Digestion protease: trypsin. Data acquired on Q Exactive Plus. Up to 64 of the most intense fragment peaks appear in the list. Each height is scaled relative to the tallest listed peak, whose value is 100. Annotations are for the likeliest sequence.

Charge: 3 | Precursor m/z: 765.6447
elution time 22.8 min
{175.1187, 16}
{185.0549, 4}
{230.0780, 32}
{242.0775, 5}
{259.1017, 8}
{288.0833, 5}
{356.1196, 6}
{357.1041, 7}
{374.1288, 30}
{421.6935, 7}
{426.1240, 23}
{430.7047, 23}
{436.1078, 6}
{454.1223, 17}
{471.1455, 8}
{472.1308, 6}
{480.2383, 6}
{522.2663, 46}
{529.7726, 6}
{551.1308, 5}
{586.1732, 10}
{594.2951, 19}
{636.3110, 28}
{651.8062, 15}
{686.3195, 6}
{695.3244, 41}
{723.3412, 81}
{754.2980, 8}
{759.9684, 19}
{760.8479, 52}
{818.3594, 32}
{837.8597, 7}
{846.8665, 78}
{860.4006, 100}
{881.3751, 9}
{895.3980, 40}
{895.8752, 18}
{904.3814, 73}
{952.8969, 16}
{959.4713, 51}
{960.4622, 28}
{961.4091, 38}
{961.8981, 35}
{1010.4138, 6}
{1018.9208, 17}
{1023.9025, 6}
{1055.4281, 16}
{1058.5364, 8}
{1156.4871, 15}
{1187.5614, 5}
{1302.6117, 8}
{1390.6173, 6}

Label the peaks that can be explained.
175.1187 = y1 | 522.2663 = y4 | 636.3110 = y5 | 723.3412 = y6 | 860.4006 = y7 | 430.7047 = y7 2+ | 959.4713 = y8 | 480.2383 = y8 2+ | 1058.5364 = y9 | 529.7726 = y9 2+ | 594.2951 = y10 2+ | 1302.6117 = y11 | 651.8062 = y11 2+ | 695.3244 = y12 2+ | 760.8479 = y13 2+ | 818.3594 = y14 2+ | 846.8665 = y15 2+ | 904.3814 = y16 2+ | 961.4091 = y17 2+ | 1018.9208 = y18 2+ | 259.1017 = b3 | 374.1288 = b4 | 421.6935 = y7-H2O 2+ | 686.3195 = y12-H2O 2+ | 837.8597 = y15-H2O 2+ | 895.8752 = y16-NH3 2+ | 952.8969 = y17-NH3 2+ | 1010.4138 = y18-NH3 2+ | 242.0775 = b3-NH3 | 356.1196 = b4-H2O | 357.1041 = b4-NH3 | 471.1455 = b5-NH3 | 586.1732 = b6-NH3 | 759.9684 = p-NH3 3+ | 230.0780 = internal-ND | 288.0833 = internal-N(+0.98)GD

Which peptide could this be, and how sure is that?
SGNDNN(+0.98)GDMSDEVVHSNPYSR (confidence 98%)

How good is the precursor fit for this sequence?
Calculation gives m/z 765.6453, hence an error of -0.8 ppm.

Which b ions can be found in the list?
b3 and b4.

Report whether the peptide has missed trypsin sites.
None were missed.